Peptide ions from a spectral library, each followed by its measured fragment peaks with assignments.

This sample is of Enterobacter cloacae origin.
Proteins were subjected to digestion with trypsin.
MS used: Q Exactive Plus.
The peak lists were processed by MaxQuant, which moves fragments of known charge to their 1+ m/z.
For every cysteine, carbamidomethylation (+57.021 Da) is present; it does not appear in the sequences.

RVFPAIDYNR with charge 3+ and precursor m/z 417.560
87.056/34 immonium N
87.101/57
91.054/54
101.072/38
102.056/115
110.072/70
112.088/61 immonium R-NH3
119.050/85
120.081/290 immonium F
129.103/131
136.076/1000 immonium Y
147.044/43
147.114/44
155.082/42
157.098/44
158.093/50 y1-NH3
159.077/35
173.129/136
175.119/431 y1
178.086/48
185.165/53
197.129/106
201.124/40
223.108/243
251.103/160
256.177/47 b2
258.146/38
265.119/33
272.135/68 y2-NH3
289.163/65 y2
293.113/36
345.977/33
346.974/218
373.252/109
375.252/95 a3
396.154/87
403.247/692 b3
433.241/119
435.200/34 y3-NH3
440.228/35
452.226/413 y3
500.299/62 b4
532.306/44
543.341/400 a5
563.282/76
567.253/678 y4
571.337/805 b5
621.337/113
644.385/92
676.361/34
680.338/262 y5
751.373/37 y6
896.475/233
1009.556/92
1080.594/240
1090.578/141
1146.606/374
1163.629/138
1191.628/112
1276.710/87
1276.719/74
1363.749/296
1527.802/57
1545.820/97
How sure: 99%

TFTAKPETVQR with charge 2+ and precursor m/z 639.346
97.678/12
101.072/36 immonium Q
102.056/24 immonium E
110.072/75
120.081/94 immonium F
124.244/16
129.066/19
129.103/293
136.076/43
143.965/17
147.077/20
147.113/64
167.057/47
175.120/115 y1
193.659/20
197.024/19
200.140/102 internal-AK
207.113/33
217.098/19
221.128/217 a2
246.155/19
249.124/185 b2
272.169/28
294.181/37
297.582/23
306.146/23
322.186/71
323.191/152
332.162/75 b3-H2O
350.173/56 b3
376.150/26
391.705/20
403.199/60 b4-H2O
429.247/58 y7²⁺
442.793/19
456.251/20 y8-NH3²⁺
503.291/27 y4
515.287/90 y9²⁺
520.253/31
534.968/103
549.784/31
588.822/22 y10²⁺
621.310/22
630.332/22 p-H2O²⁺
630.841/30 p-NH3²⁺
729.390/1000 y6
813.560/24
857.478/62 y7
928.514/104 y8
1029.557/97 y9
1277.687/916 p
How sure: 99%

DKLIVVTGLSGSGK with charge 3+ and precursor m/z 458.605
101.071/34
102.055/38
110.072/133
115.087/32
120.081/155
127.087/82
129.103/358 y1-H2O
130.087/35 y1-NH3
136.076/85
143.118/75
147.113/65 y1
149.045/36
157.134/69
159.077/38
167.055/101
175.119/256
183.114/60
183.150/62
186.124/33 y2-H2O
199.182/57
201.123/78
204.135/58 y2
225.043/97
229.118/105
235.119/44
239.095/152
244.130/44 b2
288.204/39
289.162/67
291.166/56 y3
291.685/42
295.105/50
299.061/93
300.154/63
326.723/48
335.238/61
339.204/46 b3-H2O
348.188/97 y4
357.212/57 b3
378.225/56
400.222/34
401.287/112
435.220/308 y5
456.286/60
470.298/116 b4
497.272/33
502.298/152
538.347/167
541.375/41 a5
548.301/77 y6
569.366/220 b5
584.375/53
605.328/261 y7
610.359/49
615.383/68
635.400/1000
668.434/57 b6
686.420/216
706.374/249 y8
748.482/120
801.449/186
861.569/58
1314.828/108
1331.855/197
How sure: 99%

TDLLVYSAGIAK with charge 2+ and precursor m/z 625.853
87.100/57
101.072/49
120.081/146
129.103/134 y1-H2O
136.076/74 immonium Y
143.118/1000
147.113/67 y1
159.077/52
159.092/61
161.092/49
171.077/140
171.113/311
187.144/596
189.087/151 a2
199.181/92
215.139/239
217.082/414 b2
218.150/171 y2
227.176/96
242.114/122
254.150/188
260.124/103
272.161/187
284.161/113
301.187/46
302.170/94 a3
312.152/87
330.166/785 b3
331.233/58 y3
358.210/84
379.160/44 internal-YSAG
388.257/113 y4
396.189/45
397.244/49
414.200/60
415.257/73 a4
429.236/50
443.251/153 b4
445.242/270
459.294/104 y5
464.253/62
478.230/48
492.246/59
527.279/48
546.329/212 y6
591.315/59
631.318/295
709.389/742 y7
778.391/136
779.392/227
808.458/714 y8
849.426/82
850.430/192
921.542/314 y9
950.475/68
951.476/220
1034.641/77
1052.525/339
1105.558/51
1123.560/269
1176.587/48
1194.597/125
1281.636/83
1382.684/82
How sure: 99%

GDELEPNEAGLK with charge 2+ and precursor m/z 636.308
101.072/42
102.056/168 immonium E
110.072/91
115.087/29
120.081/75
127.051/73
127.087/85
129.103/211 y1-H2O
130.050/33
130.087/44 y1-NH3
136.076/79
142.123/20
143.082/23
145.061/61 a2
147.113/78 y1
173.056/289 b2
175.120/87
183.114/20
185.093/26
185.129/20
187.145/57
193.098/25
197.129/83
199.072/21
212.103/34 internal-PN
215.139/125 internal-EL-CO
225.101/22
225.124/31 internal-EL-H2O
240.097/23
243.134/101 internal-EL
245.078/33 internal-DE
246.157/38
248.161/34
251.150/30
274.104/23 a3
284.089/58 b3-H2O
302.099/338 b3
317.219/67 y3
341.149/26 internal-EPN
355.123/20
364.703/51 y7²⁺
369.177/55
387.187/31 a4
388.256/63 y4
412.182/33 internal-PNEA
415.184/58 b4
438.219/22
452.178/36
480.211/22
499.203/28
516.231/27
554.293/32
582.286/32 internal-PNEAGL
605.298/19
631.342/35 y6
660.370/23
710.381/20 y7-H2O
722.857/36
728.396/1000 y7
789.397/25
824.426/31
839.426/143 y8-H2O
857.435/259 y8
970.513/79 y9
How sure: 99%

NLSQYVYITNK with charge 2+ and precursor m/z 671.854
101.072/66 immonium Q
105.066/39
110.072/44
120.081/437
127.087/35
129.103/155 y1-H2O
130.087/83 y1-NH3
133.061/446
136.076/114 immonium Y
141.103/39
147.113/168 y1
155.118/94
159.077/68
175.119/67
183.113/156
184.072/45
200.140/1000 a2
211.108/81 b2-NH3
214.156/38
216.098/127 internal-SQ
228.135/423 b2
248.071/131
259.039/92
261.157/111 y2
263.138/44 internal-YV
276.065/557
284.138/36
290.081/47
297.156/66 b3-H2O
315.168/58 b3
317.218/63
332.125/259
345.176/49 y3-NH3
361.116/72
362.204/292 y3
379.163/99 internal-SQY
423.134/200
426.202/80 b4-NH3
446.262/46
472.151/57
475.289/175 y4
478.229/85 internal-SQYV
490.161/54
494.171/77
515.256/48
572.278/40
603.242/42
606.293/205 b5
638.352/320 y5
641.291/54
674.281/63
717.323/40
735.336/308
737.427/184 y6
848.419/395
900.484/310 y7
919.455/482
1010.536/47 y8-H2O
1011.523/44 y8-NH3
1028.543/103 y8
1066.524/383
1098.542/39 y9-NH3
1115.573/488 y9
1238.638/63
How sure: 99%